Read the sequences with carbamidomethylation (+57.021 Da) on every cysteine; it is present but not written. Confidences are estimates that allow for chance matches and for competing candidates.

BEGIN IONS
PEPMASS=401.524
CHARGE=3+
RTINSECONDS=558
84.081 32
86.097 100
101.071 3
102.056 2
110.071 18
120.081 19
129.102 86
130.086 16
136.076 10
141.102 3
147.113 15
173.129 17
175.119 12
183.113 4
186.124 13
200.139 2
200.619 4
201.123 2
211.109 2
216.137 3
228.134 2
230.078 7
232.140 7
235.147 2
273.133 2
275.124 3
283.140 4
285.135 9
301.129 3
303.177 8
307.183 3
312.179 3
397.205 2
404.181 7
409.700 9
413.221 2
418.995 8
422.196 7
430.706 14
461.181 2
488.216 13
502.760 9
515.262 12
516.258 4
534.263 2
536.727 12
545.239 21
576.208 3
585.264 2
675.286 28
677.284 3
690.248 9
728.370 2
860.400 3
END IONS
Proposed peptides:
1) INDGKCDPAGR | confident, 99%
Mods: only the fixed ones | Molecular formula: C47H79N17O18S | Calculated mass: 1201.5510 Da | Intensity explained: 51% | Measured neutral mass: 1201.550 Da
Peak annotations:
immonium K-NH3	84.081
immonium L/I	86.097
y1	175.119
internal GK	186.124
a2	200.139
y4 2+	200.619
b2-NH3	211.109
b2	228.134
internal ND	230.078
y2	232.140
y3	303.177
y8-NH3 2+	422.196
y8 2+	430.706
internal DGKC	461.181
y9 2+	488.216
y5	515.262
y10-NH3 2+	536.727
y10 2+	545.239
y6	675.286
y8	860.400

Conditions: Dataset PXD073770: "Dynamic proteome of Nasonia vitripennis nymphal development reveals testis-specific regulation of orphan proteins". Material from Nasonia vitripennis was analysed. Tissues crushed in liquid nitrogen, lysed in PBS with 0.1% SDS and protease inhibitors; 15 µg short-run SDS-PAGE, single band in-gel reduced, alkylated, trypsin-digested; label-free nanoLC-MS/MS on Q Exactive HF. Protease: trypsin. Acquired on Q Exactive HF.